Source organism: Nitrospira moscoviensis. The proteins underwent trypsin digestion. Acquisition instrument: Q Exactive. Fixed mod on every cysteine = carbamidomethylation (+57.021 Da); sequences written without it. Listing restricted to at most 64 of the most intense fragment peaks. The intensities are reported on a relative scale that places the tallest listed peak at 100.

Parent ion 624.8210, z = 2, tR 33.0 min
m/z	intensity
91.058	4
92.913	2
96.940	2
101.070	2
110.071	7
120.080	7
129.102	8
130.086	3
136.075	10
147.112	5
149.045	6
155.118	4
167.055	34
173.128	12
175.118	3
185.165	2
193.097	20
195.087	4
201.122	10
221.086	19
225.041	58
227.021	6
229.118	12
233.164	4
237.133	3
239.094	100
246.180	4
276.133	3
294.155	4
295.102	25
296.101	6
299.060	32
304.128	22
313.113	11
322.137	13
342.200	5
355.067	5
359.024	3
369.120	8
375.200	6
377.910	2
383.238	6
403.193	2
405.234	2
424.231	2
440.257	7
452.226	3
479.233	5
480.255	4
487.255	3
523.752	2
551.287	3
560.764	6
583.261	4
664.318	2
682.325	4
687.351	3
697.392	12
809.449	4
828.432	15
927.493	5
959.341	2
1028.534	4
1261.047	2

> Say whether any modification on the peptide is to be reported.
No, there is none to report.

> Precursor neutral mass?
It is 1247.627 Da, since (m/z − 1.00728) × 2 gives that value.

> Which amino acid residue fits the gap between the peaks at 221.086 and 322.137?
gap=101.051; residue=threonine (T); residue mass=101.048

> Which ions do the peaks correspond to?
ion	m/z
y1 +K	147.11
y2 +V	246.18
y3 +H	383.24
y4 +G	440.26
y7 +ASV	697.39
y8 +M	828.43
y9 +V	927.49
y10 +T	1028.53
b2 +GY	221.09
b3 +T	322.14
y1-H2O	129.10
y1-NH3	130.09
b3-H2O	304.13
b4-H2O	403.19
a2	193.10
int(VGH)	294.16
immonium H	110.07
immonium Y	136.08

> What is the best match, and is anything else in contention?
GYTVMASVGHVK, probability 0.99

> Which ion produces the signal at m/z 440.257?
The peak at m/z 440.257 is assigned to y4, which represents the last 4 residues (GHVK), charge 1+.